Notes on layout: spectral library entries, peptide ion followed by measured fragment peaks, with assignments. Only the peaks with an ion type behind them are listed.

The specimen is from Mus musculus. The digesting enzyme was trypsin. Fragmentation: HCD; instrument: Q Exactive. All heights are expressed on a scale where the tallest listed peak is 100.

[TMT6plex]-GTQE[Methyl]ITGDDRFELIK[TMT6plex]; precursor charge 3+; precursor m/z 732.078
575.346 100 [y7++]
230.171 87 [intact tag]
376.276 84 [y1]
517.833 64 [y6++]
659.357 55 [b4]
516.299 49 [b3]
489.361 43 [y2]
1045.538 40 [b8]
602.445 36 [y3]
772.441 30 [b5]
631.361 19 [a4]
878.554 19 [y5]
388.240 18 [b2]
120.081 15 [F immonium]
796.892 13 [b12++]
1160.567 13 [b9]
488.304 13 [a3]
509.320 13 [y6-NH3++]
287.192 13 [b1]
873.490 12 [b6]
658.837 12 [b10++]
360.245 9 [a2]
548.247 8 [int(DRFE)]
277.119 8 [int(FE)]
744.448 8 [a5]
272.136 7 [int(DR)]
930.514 6 [b7]
249.124 5 [int(FE-CO)]
711.896 5 [y10++]
215.140 5 [int(IT)]
259.197 5 [a1]
Match confidence: 90%